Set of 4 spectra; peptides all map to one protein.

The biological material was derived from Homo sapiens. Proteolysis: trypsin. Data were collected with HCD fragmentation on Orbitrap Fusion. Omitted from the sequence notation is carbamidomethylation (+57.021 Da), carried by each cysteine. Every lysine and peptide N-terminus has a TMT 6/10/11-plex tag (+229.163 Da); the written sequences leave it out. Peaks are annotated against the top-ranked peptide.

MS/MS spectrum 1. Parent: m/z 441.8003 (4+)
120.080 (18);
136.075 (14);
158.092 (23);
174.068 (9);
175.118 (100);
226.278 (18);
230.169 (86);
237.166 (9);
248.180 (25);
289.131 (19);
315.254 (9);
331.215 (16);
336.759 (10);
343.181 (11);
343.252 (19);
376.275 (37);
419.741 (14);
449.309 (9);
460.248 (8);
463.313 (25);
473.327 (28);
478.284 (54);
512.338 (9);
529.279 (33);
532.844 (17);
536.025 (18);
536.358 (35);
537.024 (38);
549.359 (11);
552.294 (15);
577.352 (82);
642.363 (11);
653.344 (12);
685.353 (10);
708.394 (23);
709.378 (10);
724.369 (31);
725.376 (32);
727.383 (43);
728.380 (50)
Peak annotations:
230.169  intact tag
237.166  y2++
248.180  y4+++
315.254  a1
343.252  b1
376.275  y1
463.313  b5++
473.327  y2
532.844  y8++
Interpretation: LKPGAPLRPK [confident, 99%]

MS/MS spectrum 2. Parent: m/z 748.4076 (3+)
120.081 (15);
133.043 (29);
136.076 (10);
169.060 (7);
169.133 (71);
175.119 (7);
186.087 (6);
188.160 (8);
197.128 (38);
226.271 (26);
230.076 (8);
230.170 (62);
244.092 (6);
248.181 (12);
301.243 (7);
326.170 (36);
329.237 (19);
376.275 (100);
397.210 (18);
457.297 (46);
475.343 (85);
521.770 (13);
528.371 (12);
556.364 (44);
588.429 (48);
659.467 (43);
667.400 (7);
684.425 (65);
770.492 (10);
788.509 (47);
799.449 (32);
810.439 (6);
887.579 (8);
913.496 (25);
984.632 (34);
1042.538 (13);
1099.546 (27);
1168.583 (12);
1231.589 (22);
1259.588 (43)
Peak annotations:
133.043  C(cam) immonium
169.133  int PV-CO
197.128  int PV
230.076  int DN
230.170  intact tag
244.092  int QD
301.243  a1
326.170  int PVE
329.237  b1
376.275  y1
397.210  int PVEA
457.297  b2
475.343  y2
528.371  a3
556.364  b3
588.429  y3
659.467  y4
667.400  b4-NH3
684.425  b4
770.492  y5-H2O
788.509  y5
799.449  b5
887.579  y6
913.496  b6
984.632  y7
1042.538  b7
1099.546  b8
1231.589  a9
1259.588  b9
Interpretation: VQVQDNEGCPVEALVK [confident, 99%]

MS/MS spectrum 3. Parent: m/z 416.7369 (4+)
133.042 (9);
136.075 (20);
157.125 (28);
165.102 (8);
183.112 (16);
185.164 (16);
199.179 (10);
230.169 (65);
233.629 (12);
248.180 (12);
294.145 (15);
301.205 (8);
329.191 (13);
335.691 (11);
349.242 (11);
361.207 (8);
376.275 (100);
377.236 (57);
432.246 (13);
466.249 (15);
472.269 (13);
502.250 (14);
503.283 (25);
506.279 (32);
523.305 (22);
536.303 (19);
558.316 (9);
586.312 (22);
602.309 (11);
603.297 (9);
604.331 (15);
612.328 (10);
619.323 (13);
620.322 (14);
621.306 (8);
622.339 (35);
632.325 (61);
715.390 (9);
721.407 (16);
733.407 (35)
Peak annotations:
165.102  y3++
230.169  intact tag
233.629  y4++
301.205  b1
329.191  y3
361.207  y7++
466.249  y4
472.269  b3
558.316  a4
586.312  b4
622.339  y6
721.407  y7
Interpretation: AGNNMLLVGVHGPR [confident, 99%]

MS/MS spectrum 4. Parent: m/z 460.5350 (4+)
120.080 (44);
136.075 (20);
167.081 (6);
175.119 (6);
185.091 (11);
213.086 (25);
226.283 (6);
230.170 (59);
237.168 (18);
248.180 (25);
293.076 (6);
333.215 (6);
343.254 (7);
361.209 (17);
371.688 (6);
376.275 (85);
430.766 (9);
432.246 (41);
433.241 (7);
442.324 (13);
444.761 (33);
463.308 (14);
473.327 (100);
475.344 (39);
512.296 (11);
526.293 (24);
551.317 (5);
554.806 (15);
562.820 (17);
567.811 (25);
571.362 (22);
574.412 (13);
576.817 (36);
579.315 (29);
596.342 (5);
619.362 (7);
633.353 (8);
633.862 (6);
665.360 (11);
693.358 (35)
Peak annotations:
136.075  Y immonium
230.170  intact tag
376.275  y1
444.761  b4++
475.344  y2
526.293  b5++
567.811  b6-H2O++
574.412  y3
576.817  b6++
633.353  b7++
Interpretation: DKGEYTLVVK [confident, 99%]

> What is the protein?
Filamin-A (FLNA, P21333).